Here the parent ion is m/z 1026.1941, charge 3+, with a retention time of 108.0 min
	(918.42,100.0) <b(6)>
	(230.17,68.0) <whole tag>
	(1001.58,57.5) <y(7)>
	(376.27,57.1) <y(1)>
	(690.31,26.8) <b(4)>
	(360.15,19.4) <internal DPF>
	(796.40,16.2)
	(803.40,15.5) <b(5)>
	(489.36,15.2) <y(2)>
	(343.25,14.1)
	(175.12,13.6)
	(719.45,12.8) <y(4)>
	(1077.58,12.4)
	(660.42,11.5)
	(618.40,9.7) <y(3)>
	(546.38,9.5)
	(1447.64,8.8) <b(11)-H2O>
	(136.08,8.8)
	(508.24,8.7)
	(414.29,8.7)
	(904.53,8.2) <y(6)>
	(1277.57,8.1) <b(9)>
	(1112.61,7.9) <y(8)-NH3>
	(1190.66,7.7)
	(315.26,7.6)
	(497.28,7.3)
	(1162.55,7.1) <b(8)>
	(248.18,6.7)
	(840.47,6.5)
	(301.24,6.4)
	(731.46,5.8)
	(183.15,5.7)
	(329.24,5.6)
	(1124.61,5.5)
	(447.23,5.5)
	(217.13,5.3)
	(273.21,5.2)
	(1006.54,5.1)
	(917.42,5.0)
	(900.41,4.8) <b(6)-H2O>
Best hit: (tmt)-SEEDIDPFDTSIAANLQPGQTELK(tmt)
ID confidence: fairly confident
Other contenders: none in contention
Formula: C128[13C]8H216N30[15N]2O48 | Intensity explained: 69% | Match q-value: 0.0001 | Protein match: Protein stoned-A (stnA, Q24211) | Protein positions: 750-773

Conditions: The sample under study is from Drosophila melanogaster. The sample: run type: fraction series; strain: w1118; material: thorax (skeletal muscle), male; mixed conditions: age 1 week and 8 weeks; fraction: 6. The digest was prepared with trypsin. MS2 spectra: HCD, acquired on Orbitrap Fusion.